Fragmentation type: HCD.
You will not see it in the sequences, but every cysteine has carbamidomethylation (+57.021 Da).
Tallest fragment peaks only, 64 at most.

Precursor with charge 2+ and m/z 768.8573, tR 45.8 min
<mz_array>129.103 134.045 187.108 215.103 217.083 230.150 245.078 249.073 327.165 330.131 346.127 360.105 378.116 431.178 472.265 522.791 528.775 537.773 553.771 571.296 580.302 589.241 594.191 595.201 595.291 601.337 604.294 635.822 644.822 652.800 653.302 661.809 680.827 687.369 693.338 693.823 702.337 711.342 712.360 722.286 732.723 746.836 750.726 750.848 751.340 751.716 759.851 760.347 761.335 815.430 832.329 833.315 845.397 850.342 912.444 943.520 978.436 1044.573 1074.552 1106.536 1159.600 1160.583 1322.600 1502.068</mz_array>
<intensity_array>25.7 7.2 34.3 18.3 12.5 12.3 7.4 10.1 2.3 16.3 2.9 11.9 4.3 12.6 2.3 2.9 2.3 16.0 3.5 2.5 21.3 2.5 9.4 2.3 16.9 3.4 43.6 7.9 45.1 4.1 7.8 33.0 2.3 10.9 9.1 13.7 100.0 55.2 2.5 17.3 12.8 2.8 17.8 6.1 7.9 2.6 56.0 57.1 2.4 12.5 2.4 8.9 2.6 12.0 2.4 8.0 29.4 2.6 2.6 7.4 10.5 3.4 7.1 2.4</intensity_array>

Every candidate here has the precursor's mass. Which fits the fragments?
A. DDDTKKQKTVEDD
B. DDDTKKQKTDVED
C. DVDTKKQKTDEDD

It's C: DVDTKKQKTDEDD.

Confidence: confident, 99%
Annotated peaks: 702.34 -> b12^2+, 760.35 -> parent-NH3^2+, 759.85 -> parent-H2O^2+, 711.34 -> y12^2+, 644.82 -> b11^2+, 604.29 -> y10^2+, 187.11 -> a2, 661.81 -> y11^2+, 978.44 -> y8, 580.30 -> b10^2+, 215.10 -> b2, 722.29 -> y6, 595.29 -> y10-H2O^2+, 330.13 -> b3, 693.82 -> b12-NH3^2+, 431.18 -> b4, 217.08 -> int DT, 815.43 -> b7, 230.15 -> int TK, 850.34 -> y7, 360.11 -> y3-H2O, 687.37 -> b6, 1159.60 -> b10, 249.07 -> y2, 594.19 -> y5, 693.34 -> b12-H2O^2+, 833.32 -> y7-NH3, 943.52 -> b8, 635.82 -> b11-H2O^2+, 653.30 -> y11-NH3^2+, 1106.54 -> y9, 245.08 -> int DE, 134.05 -> y1, 1322.60 -> y11, 378.12 -> y3, 652.80 -> y11-H2O^2+, 553.77 -> y9^2+, 346.13 -> int TDE, 522.79 -> b9^2+, 1044.57 -> b9, 571.30 -> b10-H2O^2+, 832.33 -> y7-H2O, 472.27 -> b8^2+